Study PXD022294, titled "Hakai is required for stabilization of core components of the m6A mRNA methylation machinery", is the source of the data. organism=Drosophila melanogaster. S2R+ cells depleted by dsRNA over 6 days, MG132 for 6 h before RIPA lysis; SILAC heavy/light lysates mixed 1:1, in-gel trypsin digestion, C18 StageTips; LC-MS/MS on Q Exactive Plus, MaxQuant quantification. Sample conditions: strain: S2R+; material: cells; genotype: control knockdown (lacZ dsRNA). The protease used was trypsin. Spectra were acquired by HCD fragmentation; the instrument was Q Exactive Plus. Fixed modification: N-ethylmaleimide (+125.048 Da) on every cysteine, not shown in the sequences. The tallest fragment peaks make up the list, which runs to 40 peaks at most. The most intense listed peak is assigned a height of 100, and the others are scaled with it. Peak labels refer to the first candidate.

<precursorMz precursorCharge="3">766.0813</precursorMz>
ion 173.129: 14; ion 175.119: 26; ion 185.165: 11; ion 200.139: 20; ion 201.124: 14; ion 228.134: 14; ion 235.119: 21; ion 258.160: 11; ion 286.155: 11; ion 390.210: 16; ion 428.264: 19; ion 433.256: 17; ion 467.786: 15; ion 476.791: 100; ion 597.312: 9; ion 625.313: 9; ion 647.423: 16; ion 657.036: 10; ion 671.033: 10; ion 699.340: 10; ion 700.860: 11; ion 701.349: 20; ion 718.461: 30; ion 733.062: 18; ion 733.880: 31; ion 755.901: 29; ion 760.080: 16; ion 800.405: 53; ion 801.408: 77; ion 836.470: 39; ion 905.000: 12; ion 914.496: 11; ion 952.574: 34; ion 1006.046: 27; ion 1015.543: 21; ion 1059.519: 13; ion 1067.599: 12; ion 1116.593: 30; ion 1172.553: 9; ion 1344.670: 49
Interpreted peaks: {"y1 +R": 175.119, "y5": 647.423, "y6 +A": 718.461, "y7^2 +H": 428.264, "y8 +P": 952.574, "y8^2": 476.791, "y9 +D": 1067.599, "y14^2": 836.470, "y15^2 +H": 905.000, "y17^2 +TT": 1006.046, "y17^3": 671.033, "y18^3 +W": 733.062, "b2 +VW": 286.155, "b5 +TTH": 625.313, "b11": 1344.670, "a2": 258.160, "a5": 597.312, "p-H2O^3": 760.080, "internal HP": 235.119}
Assignment: VWTTHPEHLKDPHAFLVLR
Posterior probability: 0.99
Competing matches: none
PTMs: none; Formula: C108H162N30O26; Theoretical neutral mass: 2295.2277 Da; Source protein: leucine--tRNA ligase (LeuRS-m, Q9VZ82); Precursor neutral mass: 2295.222 Da